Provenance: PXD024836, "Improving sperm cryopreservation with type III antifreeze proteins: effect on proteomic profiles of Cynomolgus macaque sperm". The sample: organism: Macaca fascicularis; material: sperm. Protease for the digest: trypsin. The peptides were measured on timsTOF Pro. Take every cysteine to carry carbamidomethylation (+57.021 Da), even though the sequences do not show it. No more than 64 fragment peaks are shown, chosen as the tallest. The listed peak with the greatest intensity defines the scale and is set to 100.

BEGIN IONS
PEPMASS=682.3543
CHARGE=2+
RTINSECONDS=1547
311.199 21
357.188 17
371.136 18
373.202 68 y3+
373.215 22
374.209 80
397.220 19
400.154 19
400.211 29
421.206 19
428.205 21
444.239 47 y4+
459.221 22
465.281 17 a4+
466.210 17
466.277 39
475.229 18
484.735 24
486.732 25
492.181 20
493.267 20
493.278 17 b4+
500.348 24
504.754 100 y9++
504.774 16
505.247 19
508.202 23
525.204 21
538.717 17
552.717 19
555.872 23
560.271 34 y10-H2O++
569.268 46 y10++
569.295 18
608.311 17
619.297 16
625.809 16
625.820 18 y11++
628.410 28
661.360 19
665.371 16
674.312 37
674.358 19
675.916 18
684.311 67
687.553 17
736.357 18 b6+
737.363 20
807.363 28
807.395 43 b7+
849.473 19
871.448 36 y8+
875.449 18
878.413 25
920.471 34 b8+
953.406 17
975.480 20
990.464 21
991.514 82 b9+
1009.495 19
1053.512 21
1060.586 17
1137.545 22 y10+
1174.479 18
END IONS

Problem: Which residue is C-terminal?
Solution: K = lysine.

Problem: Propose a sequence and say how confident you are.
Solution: LLEHQDAIAPEK
Certainty: near certain

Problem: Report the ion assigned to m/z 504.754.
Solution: Peak at m/z 504.754, assigned y9++: the last 9 residues (HQDAIAPEK), charge 2+.